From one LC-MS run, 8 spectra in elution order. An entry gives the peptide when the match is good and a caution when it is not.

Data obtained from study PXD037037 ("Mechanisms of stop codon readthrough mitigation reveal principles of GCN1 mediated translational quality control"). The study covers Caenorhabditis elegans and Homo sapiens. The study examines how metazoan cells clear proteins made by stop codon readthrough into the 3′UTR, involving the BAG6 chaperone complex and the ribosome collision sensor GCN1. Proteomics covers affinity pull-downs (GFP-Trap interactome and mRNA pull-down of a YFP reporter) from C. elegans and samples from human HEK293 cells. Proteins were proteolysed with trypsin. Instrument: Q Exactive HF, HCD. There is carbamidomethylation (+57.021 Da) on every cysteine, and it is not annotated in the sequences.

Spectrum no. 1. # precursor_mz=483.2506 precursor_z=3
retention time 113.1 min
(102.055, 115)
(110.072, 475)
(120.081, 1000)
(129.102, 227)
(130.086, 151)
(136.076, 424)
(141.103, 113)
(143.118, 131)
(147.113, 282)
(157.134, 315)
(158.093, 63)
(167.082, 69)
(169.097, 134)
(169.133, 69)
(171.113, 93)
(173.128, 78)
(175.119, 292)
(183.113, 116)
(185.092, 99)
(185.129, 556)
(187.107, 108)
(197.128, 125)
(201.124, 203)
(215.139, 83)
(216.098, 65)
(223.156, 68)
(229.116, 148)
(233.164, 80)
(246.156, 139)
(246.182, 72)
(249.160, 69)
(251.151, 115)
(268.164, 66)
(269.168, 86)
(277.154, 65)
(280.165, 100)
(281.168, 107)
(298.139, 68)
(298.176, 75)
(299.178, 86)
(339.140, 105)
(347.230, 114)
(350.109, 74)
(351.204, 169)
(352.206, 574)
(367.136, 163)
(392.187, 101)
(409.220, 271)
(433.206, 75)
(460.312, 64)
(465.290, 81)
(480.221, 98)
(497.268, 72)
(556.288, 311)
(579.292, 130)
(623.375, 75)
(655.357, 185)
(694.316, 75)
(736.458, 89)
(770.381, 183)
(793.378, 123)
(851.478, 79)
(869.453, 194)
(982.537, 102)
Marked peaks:
110.072: imm(H)
120.081: imm(F)
136.076: imm(Y)
158.093: y1-NH3
175.119: y1
187.107: a2
223.156: HL-CO internal
246.156: y2
251.151: HL internal
367.136: N[Deamidated]NH internal
409.220: y3
480.221: N[Deamidated]NHL internal
556.288: y4
579.292: b5
655.357: y5
770.381: y6
793.378: b7
869.453: y7
982.537: y8
Match: VN[Deamidated]NHLVDVFYAR (55%); alternatively VNN[Deamidated]HLVDVFYAR (45%)
These differ only in where the modification sits.

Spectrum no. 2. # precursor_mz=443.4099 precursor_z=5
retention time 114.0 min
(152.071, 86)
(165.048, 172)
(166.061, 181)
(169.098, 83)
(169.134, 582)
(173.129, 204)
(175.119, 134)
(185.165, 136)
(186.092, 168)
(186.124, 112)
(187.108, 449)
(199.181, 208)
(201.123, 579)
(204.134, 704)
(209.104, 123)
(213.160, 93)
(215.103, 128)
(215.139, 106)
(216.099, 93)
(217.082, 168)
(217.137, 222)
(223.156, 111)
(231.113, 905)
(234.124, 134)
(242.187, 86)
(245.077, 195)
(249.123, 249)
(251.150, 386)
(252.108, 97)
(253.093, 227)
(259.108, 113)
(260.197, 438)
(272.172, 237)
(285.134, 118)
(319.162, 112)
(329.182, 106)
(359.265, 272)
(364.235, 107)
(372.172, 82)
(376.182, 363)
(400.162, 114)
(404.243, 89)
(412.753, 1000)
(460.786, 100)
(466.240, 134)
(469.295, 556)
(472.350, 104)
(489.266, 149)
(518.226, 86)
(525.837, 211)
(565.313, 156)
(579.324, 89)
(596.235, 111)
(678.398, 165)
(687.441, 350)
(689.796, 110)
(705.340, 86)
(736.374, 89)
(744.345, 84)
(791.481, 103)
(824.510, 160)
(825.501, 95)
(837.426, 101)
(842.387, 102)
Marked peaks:
186.124: y2-H2O
187.108: y2-NH3
204.134: y2
217.137: a2
319.162: y3
376.182: y4
489.266: y5
705.340: y7
744.345: y13++
842.387: y8
Match: LMDEVHDVFHFHDTLGDGK picked at isotope +1 (90%)

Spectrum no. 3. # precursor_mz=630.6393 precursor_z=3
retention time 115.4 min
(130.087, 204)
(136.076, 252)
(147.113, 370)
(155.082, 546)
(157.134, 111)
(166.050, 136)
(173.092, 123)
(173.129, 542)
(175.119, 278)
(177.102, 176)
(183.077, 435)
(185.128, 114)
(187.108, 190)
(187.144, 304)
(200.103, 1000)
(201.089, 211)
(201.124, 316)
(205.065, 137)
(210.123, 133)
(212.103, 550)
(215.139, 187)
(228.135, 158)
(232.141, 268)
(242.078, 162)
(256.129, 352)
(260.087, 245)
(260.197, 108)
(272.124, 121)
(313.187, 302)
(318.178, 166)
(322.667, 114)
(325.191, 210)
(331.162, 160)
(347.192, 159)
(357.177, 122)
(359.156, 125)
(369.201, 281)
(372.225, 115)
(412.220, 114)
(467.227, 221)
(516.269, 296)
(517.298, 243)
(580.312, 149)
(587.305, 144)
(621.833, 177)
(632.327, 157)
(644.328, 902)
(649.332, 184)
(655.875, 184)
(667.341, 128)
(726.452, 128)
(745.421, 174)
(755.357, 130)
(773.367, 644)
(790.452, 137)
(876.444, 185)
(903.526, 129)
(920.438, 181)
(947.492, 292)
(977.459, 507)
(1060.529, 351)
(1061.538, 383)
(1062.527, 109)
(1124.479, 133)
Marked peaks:
155.082: b2
175.119: y1
228.135: a3
232.141: y2
256.129: b3
322.667: y6++
369.201: y3
412.220: PNLS internal
467.227: b5
516.269: y4
580.312: b6
587.305: y5
644.328: y6
649.332: b7-H2O
667.341: b7
755.357: y7-H2O
773.367: y7
920.438: y8
977.459: y9
Match: PGTPNLSVM[Oxidation]GFEGAFHGR (99%)

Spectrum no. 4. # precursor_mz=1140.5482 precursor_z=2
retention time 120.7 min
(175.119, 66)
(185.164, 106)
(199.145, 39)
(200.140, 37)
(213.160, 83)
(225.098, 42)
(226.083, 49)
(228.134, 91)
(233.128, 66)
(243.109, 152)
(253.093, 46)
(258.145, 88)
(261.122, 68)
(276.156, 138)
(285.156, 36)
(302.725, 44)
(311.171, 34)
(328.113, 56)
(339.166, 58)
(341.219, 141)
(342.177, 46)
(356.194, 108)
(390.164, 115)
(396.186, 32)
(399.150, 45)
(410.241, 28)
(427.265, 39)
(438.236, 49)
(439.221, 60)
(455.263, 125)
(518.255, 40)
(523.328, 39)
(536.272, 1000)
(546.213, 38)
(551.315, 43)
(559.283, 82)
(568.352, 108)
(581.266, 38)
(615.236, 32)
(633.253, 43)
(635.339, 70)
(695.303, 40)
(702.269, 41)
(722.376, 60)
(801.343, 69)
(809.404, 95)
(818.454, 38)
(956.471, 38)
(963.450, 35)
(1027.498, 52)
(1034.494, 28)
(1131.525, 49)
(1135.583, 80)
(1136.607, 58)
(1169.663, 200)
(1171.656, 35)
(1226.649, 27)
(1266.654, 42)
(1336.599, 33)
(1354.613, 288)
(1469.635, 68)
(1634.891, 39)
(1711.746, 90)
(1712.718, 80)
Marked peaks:
185.164: a2
200.140: VQ-CO internal
213.160: b2
228.134: VQ internal
233.128: PY-CO internal
243.109: QN internal
258.145: y2-H2O
261.122: PY internal
276.156: y2
285.156: NLG internal
328.113: DPD internal
341.219: b3
342.177: VQN internal
356.194: QNL internal
390.164: PYE internal
399.150: ADPD internal
427.265: a4
438.236: b4-NH3
439.221: y3
455.263: b4
518.255: y4-H2O
536.272: y4
551.315: b5-NH3
568.352: b5
633.253: PDDAFS internal
635.339: y5
722.376: y6
809.404: y7
956.471: y8
1027.498: y9
1131.525: p-NH3++
1336.599: y12-H2O
1354.613: y12
1469.635: y13
1711.746: y16
Match: LVQNLGNADPDDAFSSVPYEK picked at isotope +1 (99%)

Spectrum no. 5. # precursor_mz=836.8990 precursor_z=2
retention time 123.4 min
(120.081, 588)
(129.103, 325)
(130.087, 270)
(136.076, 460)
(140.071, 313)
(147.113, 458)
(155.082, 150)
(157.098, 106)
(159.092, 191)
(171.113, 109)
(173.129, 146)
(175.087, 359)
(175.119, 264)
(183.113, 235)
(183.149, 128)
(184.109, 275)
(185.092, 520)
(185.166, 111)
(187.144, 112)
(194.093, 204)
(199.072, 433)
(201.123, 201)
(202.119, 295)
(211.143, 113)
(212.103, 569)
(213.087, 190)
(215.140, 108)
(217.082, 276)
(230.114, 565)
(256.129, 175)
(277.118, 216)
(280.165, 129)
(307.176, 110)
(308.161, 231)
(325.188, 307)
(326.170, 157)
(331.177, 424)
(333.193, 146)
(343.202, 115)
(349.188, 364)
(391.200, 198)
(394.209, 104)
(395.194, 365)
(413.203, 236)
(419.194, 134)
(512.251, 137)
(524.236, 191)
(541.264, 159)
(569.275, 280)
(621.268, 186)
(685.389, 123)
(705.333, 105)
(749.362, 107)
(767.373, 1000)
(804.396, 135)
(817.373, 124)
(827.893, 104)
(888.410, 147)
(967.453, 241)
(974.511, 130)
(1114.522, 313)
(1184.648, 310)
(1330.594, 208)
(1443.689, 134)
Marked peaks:
120.081: imm(F)
129.103: y1-H2O
130.087: y1-NH3
136.076: imm(Y)
147.113: y1
159.092: imm(W)
173.129: LS-CO internal
183.113: LS-H2O internal
187.144: TL-CO internal
199.072: SE-H2O internal
201.123: LS internal
202.119: a2
212.103: b2-H2O
213.087: b2-NH3
215.140: TL internal
217.082: SE internal
230.114: b2
256.129: PTG internal
277.118: EF internal
325.188: b3-H2O
326.170: b3-NH3
331.177: y2-H2O
343.202: b3
349.188: y2
413.203: b4-NH3
419.194: PTGY internal
512.251: y3
541.264: b5-H2O
569.275: y4
621.268: PTGYW[Oxidation] internal
749.362: y6-H2O
767.373: y6
817.373: b7-H2O
827.893: p-H2O++
888.410: b8-H2O
967.453: y8
1114.522: y9
1330.594: y11
1443.689: y12
Match: QTLSEFEAPTGYW[Oxidation]K (75%)

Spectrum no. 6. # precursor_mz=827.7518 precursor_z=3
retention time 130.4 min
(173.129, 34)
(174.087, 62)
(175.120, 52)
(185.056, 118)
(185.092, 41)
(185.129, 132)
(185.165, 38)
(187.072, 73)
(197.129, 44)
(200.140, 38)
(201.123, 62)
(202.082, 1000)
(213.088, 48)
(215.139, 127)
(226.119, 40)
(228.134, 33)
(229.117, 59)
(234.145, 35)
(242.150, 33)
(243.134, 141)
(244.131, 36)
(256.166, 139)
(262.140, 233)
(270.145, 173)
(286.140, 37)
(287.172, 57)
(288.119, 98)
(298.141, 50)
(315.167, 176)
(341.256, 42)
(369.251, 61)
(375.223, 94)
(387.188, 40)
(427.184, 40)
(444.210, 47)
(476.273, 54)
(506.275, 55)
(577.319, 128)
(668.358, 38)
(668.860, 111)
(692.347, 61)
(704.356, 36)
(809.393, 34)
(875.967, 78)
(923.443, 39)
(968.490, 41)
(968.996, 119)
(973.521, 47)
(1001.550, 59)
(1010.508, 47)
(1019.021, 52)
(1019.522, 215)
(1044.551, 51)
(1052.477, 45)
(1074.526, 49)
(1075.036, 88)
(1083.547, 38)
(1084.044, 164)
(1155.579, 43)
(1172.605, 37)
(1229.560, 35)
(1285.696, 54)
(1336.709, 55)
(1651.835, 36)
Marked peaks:
173.129: SL-CO internal
174.087: a2
185.056: b2-NH3
187.072: GE internal
197.129: TL-H2O internal
200.140: NI-CO internal
201.123: SL internal
202.082: b2
215.139: TL internal
228.134: NI internal
229.117: EV internal
243.134: IE internal
244.131: y2-H2O
262.140: y2
286.140: GEV internal
287.172: a3
288.119: ETG internal
298.141: b3-NH3
315.167: b3
375.223: y3
387.188: TGEV internal
427.184: b4-NH3
444.210: b4
476.273: y4
577.319: y5
668.860: y11++
692.347: y6
875.967: y15++
968.996: y17++
1010.508: y18-H2O++
1019.522: y18++
1075.036: y19-H2O++
1084.044: y19++
1336.709: y11
Match: SNIETGEVSLDYRP[Oxidation]VIDTTLDK (35%)

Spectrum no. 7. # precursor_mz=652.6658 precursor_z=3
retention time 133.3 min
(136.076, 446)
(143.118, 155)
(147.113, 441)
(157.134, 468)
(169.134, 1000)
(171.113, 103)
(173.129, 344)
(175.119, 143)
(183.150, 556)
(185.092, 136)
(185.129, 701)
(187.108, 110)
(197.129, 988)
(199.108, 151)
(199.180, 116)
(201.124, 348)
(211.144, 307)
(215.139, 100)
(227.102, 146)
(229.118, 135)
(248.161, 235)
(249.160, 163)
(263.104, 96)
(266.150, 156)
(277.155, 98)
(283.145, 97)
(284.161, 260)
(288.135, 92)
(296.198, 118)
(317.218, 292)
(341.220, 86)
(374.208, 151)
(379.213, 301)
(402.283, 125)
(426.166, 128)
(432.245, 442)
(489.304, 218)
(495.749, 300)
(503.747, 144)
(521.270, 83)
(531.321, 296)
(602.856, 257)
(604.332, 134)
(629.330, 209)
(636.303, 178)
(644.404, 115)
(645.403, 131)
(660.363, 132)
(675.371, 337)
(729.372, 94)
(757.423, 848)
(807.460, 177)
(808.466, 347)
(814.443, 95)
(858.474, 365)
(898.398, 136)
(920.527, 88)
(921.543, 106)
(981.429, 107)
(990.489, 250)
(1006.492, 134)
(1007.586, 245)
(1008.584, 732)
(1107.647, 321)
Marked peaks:
136.076: imm(Y)
147.113: y1
183.150: a2
211.144: b2
374.208: b3
379.213: y6++
402.283: y3
426.166: YFD internal
521.270: b4
531.321: y4
636.303: b5
660.363: y5
757.423: y6
858.474: y7
898.398: b7
981.429: b8-H2O
Match: PIYFDFDTVTPEEVRK (99%)

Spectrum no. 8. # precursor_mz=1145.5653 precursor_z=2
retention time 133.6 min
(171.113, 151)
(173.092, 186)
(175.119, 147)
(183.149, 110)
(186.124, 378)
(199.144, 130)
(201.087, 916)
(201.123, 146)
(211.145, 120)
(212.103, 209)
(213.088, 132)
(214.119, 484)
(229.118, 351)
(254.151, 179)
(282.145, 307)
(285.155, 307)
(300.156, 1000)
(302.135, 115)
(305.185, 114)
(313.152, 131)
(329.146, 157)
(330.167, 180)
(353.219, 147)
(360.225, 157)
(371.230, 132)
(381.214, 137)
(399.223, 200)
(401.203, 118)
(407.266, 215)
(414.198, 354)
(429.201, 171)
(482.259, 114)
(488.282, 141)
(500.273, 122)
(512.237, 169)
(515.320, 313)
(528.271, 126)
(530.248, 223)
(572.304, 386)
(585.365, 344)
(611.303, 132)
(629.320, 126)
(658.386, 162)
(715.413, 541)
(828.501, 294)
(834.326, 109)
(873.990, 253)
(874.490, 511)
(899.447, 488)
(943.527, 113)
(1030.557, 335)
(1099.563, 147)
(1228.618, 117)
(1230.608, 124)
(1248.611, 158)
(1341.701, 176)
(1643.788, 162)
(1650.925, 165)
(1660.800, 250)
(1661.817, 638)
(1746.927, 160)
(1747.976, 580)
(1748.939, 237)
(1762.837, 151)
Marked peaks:
173.092: a2
201.087: b2
282.145: b3-H2O
300.156: b3
313.152: TPN internal
330.167: VET internal
360.225: y3
371.230: a4
381.214: b4-H2O
399.223: b4
414.198: TPNT internal
488.282: y4
500.273: a5
528.271: b5
611.303: b6-H2O
629.320: b6
658.386: y6
715.413: y7
828.501: y8
943.527: y9
1030.557: y10
1230.608: y11-H2O
1248.611: y11
1643.788: y15-H2O
1661.817: y15
1762.837: y16
Match: EAVVETPNTTW[Dioxidation]SDIGGLQNVK (90%)